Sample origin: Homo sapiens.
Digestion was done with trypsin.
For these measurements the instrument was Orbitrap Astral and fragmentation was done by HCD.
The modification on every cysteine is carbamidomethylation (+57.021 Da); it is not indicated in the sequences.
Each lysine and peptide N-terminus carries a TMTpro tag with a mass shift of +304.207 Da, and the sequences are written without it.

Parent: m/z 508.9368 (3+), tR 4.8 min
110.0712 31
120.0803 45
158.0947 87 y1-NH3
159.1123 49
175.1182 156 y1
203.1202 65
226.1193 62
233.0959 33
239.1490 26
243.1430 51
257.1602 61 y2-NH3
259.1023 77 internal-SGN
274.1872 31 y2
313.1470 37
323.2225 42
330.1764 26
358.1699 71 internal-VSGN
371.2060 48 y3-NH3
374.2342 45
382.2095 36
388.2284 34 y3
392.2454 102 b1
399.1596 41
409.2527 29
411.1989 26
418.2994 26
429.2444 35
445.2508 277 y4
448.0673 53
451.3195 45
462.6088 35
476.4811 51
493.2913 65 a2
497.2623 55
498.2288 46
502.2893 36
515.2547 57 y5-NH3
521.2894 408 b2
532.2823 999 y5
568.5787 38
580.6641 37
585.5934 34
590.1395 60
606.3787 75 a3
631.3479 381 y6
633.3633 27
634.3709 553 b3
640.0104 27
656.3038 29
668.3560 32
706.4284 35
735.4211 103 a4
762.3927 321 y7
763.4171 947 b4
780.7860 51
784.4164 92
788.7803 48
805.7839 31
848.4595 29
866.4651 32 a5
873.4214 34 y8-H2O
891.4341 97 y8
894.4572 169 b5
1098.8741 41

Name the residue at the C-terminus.
Arginine, symbol R.

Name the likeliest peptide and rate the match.
SELEMVSGNVR 99%

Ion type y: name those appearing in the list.
y1, y2, y3, y4, y5, y6, y7 and y8.